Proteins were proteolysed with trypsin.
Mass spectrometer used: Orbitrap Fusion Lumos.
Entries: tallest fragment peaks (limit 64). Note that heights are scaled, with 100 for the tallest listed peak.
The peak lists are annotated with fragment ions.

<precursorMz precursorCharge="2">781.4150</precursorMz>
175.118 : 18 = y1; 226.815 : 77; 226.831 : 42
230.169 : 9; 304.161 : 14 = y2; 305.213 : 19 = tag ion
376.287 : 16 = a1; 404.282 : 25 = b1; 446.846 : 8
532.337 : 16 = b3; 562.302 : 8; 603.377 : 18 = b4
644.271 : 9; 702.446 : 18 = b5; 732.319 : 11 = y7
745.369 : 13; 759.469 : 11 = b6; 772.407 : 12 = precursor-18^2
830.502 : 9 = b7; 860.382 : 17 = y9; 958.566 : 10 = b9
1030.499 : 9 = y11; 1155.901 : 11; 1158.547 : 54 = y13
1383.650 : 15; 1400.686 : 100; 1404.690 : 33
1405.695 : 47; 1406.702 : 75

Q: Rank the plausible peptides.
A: [+304.2071]-VGAAVGAGAGNEER
Estimated confidence: near certain, 99%